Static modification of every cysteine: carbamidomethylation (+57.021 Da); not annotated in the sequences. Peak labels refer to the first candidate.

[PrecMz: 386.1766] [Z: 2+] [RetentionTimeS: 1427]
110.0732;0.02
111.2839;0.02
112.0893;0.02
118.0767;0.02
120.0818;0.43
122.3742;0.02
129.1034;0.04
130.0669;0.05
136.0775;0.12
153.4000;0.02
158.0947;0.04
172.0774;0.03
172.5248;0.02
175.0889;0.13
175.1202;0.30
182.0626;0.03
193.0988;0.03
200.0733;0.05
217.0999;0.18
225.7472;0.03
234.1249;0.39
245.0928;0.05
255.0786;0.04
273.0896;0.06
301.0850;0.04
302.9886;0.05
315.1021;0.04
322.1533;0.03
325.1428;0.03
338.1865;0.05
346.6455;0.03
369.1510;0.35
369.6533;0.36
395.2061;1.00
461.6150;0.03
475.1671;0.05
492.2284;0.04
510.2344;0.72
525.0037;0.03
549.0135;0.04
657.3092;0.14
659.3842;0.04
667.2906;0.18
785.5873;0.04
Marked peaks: 112.0893 = imm R-NH3; 120.0818 = imm F; 136.0775 = imm Y; 158.0947 = y1-NH3; 175.1202 = y1; 234.1249 = a2; 245.0928 = b2-NH3; 338.1865 = y2; 395.2061 = y3; 492.2284 = y4-H2O; 510.2344 = y4; 657.3092 = y5
Call: NFDGYR
Match confidence: very high
Calculated mass: 770.3348 Da; Bond coverage: 5 of 5; From protein: BCAS3 microtubule associated cell migration factor (BCAS3, Q9H6U6); Location: 904-909; Precursor neutral mass: 770.339 Da

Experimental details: Taxonomy: Homo sapiens. Peptides were generated by digestion with trypsin. MS2 fragmentation method: HCD.